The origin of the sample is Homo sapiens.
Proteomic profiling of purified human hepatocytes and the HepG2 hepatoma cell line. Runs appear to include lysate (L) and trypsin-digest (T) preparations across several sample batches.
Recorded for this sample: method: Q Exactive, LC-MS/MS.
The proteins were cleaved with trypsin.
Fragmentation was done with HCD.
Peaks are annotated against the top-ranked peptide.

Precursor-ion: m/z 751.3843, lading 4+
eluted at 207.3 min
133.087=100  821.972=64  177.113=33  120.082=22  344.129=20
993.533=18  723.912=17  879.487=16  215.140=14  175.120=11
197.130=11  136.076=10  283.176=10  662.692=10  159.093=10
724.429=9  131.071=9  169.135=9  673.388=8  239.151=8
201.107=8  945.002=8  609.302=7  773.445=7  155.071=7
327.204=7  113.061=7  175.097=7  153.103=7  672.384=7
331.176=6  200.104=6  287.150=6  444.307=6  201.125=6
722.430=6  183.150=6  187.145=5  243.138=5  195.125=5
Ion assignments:
120.082  imm(F)
175.120  y1
215.140  a2
243.138  b2
344.129  int. PMD
444.307  y3
609.302  b6-H2O
662.692  y17(3+)
673.388  y11(2+)
723.912  y12(2+)
773.445  y13(2+)
821.972  y14(2+)
879.487  y15(2+)
945.002  y16(2+)
993.533  y17(2+)
Plausible peptides:
1) ELAQNASSDTPMDPVTFIQTLPSDLRR, probability 90%
Monoisotopic mass: 3001.4815 Da; Error: +8.8 ppm; Explained intensity: 44%; Protein: E3 ubiquitin-protein ligase HUWE1 (HUWE1, Q7Z6Z7); Location: 3045-3071; Protein's organism: Homo sapiens; Neutral mass: 3001.508 Da; Stretches of unproven order: E1-L2, A3-T10, F17-D24, L25-R26